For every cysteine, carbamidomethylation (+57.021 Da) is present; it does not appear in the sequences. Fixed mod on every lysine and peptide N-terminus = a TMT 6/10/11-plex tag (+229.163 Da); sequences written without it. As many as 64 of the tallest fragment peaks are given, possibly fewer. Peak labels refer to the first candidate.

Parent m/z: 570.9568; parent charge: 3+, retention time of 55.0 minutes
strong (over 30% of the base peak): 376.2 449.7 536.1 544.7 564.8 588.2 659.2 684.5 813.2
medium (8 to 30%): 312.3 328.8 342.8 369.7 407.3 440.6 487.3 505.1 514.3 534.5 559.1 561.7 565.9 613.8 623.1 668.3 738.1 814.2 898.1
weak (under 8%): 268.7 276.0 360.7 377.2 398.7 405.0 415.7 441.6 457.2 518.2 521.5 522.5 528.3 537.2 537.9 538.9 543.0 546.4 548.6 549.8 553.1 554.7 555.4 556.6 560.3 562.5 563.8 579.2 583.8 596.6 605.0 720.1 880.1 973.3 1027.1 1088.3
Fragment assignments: 312.3 y3^2+ | 328.8 b1 | 342.8 b4^2+ | 369.7 y4^2+ | 376.2 y1 | 377.2 y1 iso1 | 407.3 b5^2+ | 440.6 y5-H2O^2+ | 449.7 y5^2+ | 457.2 b2 | 487.3 b6^2+ | 505.1 y6-H2O^2+ | 514.3 y6^2+ | 536.1 y2 | 537.2 y2 iso1 | 543.0 a3 | 544.7 b7^2+ | 553.1 b3-H2O | 561.7 y7-H2O^2+ | 564.8 prec-H2O^3+ | 588.2 b8^2+ | 623.1 y3 | 659.2 b9-H2O^2+ | 668.3 b9^2+ | 720.1 y4-H2O | 738.1 y4 | 813.2 b5 | 814.2 b5 iso1 | 898.1 y5 | 973.3 b6 | 1027.1 y6 | 1088.3 b7
Rank 1: VQNIECDSCK (0.99)
Formula: C64[13C]8H121N17[15N]2O24S2
Theoretical neutral mass: 1709.8482 Da
Bonds covered: 8 of 9
Source protein: Protein FAM185A (Fam185a, Q7TPD2)
Taxon: Mus musculus

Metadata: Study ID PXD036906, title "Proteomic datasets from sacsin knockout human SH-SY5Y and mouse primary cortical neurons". Material from Mus musculus was analysed. Proteins were digested with trypsin. The method of fragmentation was CID. Fragments were measured at unit resolution, so match them within 0.5 m/z.